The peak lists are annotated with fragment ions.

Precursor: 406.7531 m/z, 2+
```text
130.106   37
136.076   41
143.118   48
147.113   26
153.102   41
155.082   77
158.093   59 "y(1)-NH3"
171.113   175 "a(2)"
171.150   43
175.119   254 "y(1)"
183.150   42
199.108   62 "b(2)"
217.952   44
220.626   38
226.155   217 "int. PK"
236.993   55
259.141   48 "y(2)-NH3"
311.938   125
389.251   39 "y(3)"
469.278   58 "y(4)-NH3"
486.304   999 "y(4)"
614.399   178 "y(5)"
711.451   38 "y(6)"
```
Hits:
* TPKPLTR (0.99)
PTMs: none | Chemical formula: C36H65N11O10 | Calculated monoisotopic mass: 811.4916 Da | Mass error: +0.1 ppm | Share of listed intensity explained: 77% | Backbone bonds with an ion: 5 of 6 | Observed mass: 811.492 Da

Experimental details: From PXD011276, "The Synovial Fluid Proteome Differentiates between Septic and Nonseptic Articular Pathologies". The sample material stems from Equus caballus. Sample conditions: material: synovial fluid; health: osteochondrosis; extract: ProteoMiner low-abundance protein enrichment, on-bead tryptic digest. The digestion used trypsin. What were the spectra measured on? Q Exactive.